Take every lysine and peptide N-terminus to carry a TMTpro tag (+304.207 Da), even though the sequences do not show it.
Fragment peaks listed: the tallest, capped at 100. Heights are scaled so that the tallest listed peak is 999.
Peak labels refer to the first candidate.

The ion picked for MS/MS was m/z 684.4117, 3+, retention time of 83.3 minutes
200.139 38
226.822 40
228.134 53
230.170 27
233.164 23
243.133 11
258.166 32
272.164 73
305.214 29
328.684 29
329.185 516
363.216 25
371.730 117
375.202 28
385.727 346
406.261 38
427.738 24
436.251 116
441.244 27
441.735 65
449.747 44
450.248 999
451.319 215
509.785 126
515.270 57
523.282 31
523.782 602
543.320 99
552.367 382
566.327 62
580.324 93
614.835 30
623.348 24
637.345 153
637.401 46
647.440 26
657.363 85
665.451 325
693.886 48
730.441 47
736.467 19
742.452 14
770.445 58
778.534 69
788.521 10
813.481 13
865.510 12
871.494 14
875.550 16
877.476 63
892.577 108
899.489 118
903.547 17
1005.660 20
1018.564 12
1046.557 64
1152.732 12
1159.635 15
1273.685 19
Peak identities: int NL-CO at 200.14, int NL at 228.13, int LE at 243.13, b2(2+) at 272.16, intact tag at 305.21, b3(2+) at 329.19, int FIN at 375.20, b4(2+) at 385.73, b1 at 406.26, b5-H2O(2+) at 441.24, b5-NH3(2+) at 441.74, b5(2+) at 450.25, y1 at 451.32, b6-NH3(2+) at 515.27, b6(2+) at 523.78, b2 at 543.32, y2 at 552.37, b7(2+) at 580.32, b8(2+) at 637.35, y3-H2O at 647.44, b3 at 657.36, y3 at 665.45, b9(2+) at 693.89, a4 at 742.45, b4 at 770.45, y4 at 778.53, a5 at 871.49, y5-NH3 at 875.55, y5 at 892.58, b5 at 899.49, y6 at 1005.66, a6 at 1018.56, b6 at 1046.56, y7 at 1152.73, b7 at 1159.64, b8 at 1273.69
Call: THNLEFINILTK, 99%
PTMs: only the fixed ones
Calculated mass: 2050.2072 Da
Precursor error: +3.0 ppm
Share of listed intensity explained: 83%
Bonds covered: 11 of 11
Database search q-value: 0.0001
Organism: Bdellovibrio bacteriovorus
Neutral mass: 2050.213 Da
Probable second peptide in the scan: SPIAGM[Oxidation]PVLEVWK, charge 3, m/z 684.40; its peaks: y2 at 637.40, b5 at 730.44, y3 at 736.47, y4 at 865.51, b6 at 877.48

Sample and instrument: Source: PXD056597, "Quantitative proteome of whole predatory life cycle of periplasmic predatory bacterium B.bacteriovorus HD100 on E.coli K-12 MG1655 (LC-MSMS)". The sample originates from Bdellovibrio bacteriovorus HD100. The sample: strain: HD100 and K-12 MG1655; material: cell pellet; genotype: wild type; medium: Ca/HEPES buffer. enzyme=trypsin. Spectrometer: Orbitrap Fusion Lumos.